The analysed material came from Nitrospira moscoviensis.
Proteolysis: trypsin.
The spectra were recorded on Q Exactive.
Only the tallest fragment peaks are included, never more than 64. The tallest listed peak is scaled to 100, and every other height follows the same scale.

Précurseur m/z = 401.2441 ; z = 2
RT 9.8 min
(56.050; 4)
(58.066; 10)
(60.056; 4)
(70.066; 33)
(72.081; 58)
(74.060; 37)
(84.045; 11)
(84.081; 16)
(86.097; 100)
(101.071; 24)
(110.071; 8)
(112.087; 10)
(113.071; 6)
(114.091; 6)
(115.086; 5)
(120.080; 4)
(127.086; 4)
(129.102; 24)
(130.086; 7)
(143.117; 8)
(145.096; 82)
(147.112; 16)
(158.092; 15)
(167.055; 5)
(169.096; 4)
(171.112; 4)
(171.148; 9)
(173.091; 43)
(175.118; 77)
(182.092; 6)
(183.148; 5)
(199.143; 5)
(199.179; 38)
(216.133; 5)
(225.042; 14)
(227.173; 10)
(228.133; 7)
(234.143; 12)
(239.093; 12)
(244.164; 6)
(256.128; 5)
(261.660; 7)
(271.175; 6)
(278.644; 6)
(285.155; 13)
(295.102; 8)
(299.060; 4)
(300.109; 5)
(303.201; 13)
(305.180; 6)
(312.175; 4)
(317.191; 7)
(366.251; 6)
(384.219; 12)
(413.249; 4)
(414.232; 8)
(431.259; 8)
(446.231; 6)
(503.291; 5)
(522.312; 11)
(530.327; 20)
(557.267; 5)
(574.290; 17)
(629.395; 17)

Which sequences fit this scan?
* TAVVQGVK 0.99

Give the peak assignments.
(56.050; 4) [?]
(58.066; 10) [?]
(60.056; 4) [?]
(70.066; 33) [?]
(72.081; 58) [immonium V]
(74.060; 37) [a1]
(84.045; 11) [immonium Q-17]
(84.081; 16) [immonium K-17]
(86.097; 100) [?]
(101.071; 24) [immonium Q]
(110.071; 8) [?]
(112.087; 10) [?]
(113.071; 6) [?]
(114.091; 6) [?]
(115.086; 5) [?]
(120.080; 4) [?]
(127.086; 4) [?]
(129.102; 24) [y1-18]
(130.086; 7) [y1-17]
(143.117; 8) [?]
(145.096; 82) [a2]
(147.112; 16) [y1]
(158.092; 15) [?]
(167.055; 5) [?]
(169.096; 4) [?]
(171.112; 4) [?]
(171.148; 9) [?]
(173.091; 43) [b2]
(175.118; 77) [?]
(182.092; 6) [?]
(183.148; 5) [?]
(199.143; 5) [?]
(199.179; 38) [?]
(216.133; 5) [y4^2]
(225.042; 14) [?]
(227.173; 10) [?]
(228.133; 7) [?]
(234.143; 12) [?]
(239.093; 12) [?]
(244.164; 6) [a3]
(256.128; 5) [?]
(261.660; 7) [?]
(271.175; 6) [?]
(278.644; 6) [?]
(285.155; 13) [int. VQG]
(295.102; 8) [?]
(299.060; 4) [?]
(300.109; 5) [?]
(303.201; 13) [y3]
(305.180; 6) [?]
(312.175; 4) [?]
(317.191; 7) [?]
(366.251; 6) [?]
(384.219; 12) [int. VVQG]
(413.249; 4) [y4-18]
(414.232; 8) [y4-17]
(431.259; 8) [y4]
(446.231; 6) [?]
(503.291; 5) [?]
(522.312; 11) [?]
(530.327; 20) [y5]
(557.267; 5) [?]
(574.290; 17) [?]
(629.395; 17) [y6]